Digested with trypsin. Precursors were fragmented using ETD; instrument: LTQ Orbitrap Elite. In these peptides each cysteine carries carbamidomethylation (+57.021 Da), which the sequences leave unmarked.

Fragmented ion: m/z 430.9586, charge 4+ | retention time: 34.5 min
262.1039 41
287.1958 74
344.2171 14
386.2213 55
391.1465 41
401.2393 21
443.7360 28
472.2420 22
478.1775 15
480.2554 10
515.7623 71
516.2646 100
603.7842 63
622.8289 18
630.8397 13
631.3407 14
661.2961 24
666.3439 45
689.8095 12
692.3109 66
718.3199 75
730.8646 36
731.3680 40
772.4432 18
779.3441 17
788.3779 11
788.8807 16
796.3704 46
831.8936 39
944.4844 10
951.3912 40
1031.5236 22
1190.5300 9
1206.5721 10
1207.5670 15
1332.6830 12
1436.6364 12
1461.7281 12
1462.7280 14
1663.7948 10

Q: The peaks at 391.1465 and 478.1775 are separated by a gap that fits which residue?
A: Gap of 87.0310 observed, consistent with residue mass 87.0320 for serine (S).

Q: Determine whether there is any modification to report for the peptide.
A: No, there is none to report.

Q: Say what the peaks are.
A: z2+ +RK (287.1958) | z3+ +G (344.2171) | z4+ +G (401.2393) | z5+ +D (516.2646) | z7++ +RV (386.2213) | z8++ +D (443.7360) | z9++ +G (472.2420) | z10++ +S (515.7623) | z12++ +TI (622.8289) | z13++ +S (666.3439) | z14++ +E (730.8646) | z15++ +D (788.3779) | c2+ +ED (262.1039) | c3+ +E (391.1465) | c4+ +S (478.1775) | c6+ +TI (692.3109) | c7+ +S (779.3441) | c9+ +GD (951.3912) | c11+ +RV (1206.5721) | c11++ (603.7842) | c12++ +D (661.2961) | c13++ +G (689.8095) | c14++ +G (718.3199) | c15++ +R (796.3704) | z7+H+ (772.4432) | z10+H+ (1031.5236) | z13+H+ (1332.6830) | z14+H+ (1461.7281) | z14++ iso1 (731.3680) | z15++ iso1 (788.8807) | c11+ iso1 (1207.5670) | z14+H+ iso1 (1462.7280)

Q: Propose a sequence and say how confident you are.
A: EDESTISGDRVDGGRK
Reliability: secure

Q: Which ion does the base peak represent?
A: m/z 516.2646 is assigned as z5+, that is, the last 5 residues (DGGRK), charge 1+.